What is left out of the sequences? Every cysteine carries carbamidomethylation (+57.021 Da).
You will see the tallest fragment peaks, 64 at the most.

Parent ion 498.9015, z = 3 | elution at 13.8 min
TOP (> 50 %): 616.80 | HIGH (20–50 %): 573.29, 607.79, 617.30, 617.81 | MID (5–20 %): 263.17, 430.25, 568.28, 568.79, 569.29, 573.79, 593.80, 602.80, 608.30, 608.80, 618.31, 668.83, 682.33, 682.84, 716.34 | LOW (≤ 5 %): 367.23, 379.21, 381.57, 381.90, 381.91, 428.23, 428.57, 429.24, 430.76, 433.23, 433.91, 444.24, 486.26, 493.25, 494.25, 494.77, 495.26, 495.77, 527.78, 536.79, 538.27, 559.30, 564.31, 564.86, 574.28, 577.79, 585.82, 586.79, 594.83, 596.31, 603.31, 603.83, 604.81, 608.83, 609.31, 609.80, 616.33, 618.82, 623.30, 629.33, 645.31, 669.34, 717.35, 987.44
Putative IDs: none found
Neutral mass: 1493.683 Da

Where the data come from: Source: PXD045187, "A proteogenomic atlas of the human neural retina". The sample analysed here came from Homo sapiens. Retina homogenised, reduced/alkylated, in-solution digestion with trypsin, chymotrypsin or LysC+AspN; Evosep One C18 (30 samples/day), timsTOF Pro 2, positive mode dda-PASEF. The sample: material: neural retina; clinical group: healthy (no visual impairment). The digest was prepared with chymotrypsin. These spectra were measured on timsTOF Pro 2. Fragment m/z values are accurate only to about 0.5.